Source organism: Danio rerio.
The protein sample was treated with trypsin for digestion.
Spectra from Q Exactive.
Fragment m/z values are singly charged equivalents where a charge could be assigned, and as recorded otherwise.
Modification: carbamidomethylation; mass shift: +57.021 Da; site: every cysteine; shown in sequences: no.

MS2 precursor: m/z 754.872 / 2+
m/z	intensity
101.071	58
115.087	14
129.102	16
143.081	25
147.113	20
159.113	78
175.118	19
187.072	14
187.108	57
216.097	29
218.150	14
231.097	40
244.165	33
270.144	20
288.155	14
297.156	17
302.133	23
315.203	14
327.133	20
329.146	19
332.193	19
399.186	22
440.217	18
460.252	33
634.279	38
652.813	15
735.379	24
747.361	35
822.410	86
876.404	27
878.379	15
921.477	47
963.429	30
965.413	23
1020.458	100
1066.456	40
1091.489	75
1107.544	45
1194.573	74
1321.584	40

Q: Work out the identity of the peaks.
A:
101.071	immonium Q
129.102	y(1)-H2O
147.113	y(1)
159.113	a(2)
187.108	b(2)
218.150	y(2)
297.156	b(3)-H2O
332.193	y(3)
460.252	y(5)
652.813	y(13)-H2O++
735.379	y(7)
822.410	y(8)
921.477	y(9)
1107.544	y(11)
1194.573	y(12)

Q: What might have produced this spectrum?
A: VSQSGEVSFQGANAK
Confidence: confident
Also possible: none